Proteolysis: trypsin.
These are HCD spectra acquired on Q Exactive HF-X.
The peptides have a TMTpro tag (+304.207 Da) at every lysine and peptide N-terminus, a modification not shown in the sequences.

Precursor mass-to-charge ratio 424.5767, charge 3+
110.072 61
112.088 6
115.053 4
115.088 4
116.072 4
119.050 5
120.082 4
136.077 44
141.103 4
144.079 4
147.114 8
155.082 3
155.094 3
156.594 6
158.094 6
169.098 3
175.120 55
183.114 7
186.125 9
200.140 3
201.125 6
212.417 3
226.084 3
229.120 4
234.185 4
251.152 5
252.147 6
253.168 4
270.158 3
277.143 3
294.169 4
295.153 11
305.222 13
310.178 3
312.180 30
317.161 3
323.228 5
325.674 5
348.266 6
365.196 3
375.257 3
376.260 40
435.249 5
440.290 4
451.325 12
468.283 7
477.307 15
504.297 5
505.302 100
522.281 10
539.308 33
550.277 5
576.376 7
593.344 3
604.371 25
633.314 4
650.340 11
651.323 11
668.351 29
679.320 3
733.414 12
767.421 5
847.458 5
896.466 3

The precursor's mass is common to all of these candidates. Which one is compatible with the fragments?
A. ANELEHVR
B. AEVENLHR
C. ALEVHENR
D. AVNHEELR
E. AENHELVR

B - AEVENLHR.

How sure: firm, 99%
Annotation: imm H 110.072, imm R-NH3 112.088, y2++ 156.594, y1-NH3 158.094, y1 175.120, internal EV-CO 201.125, internal EV 229.120, internal LH 251.152, y4++ 270.158, y2-H2O 294.169, y2-NH3 295.153, y2 312.180, y5-H2O++ 325.674, internal NLH 365.196, a2 477.307, b2 505.302, y4-NH3 522.281, y4 539.308, a3 576.376, b3 604.371, y5-H2O 650.340, y5-NH3 651.323, y5 668.351, b4 733.414, y6 767.421, b5 847.458, y7 896.466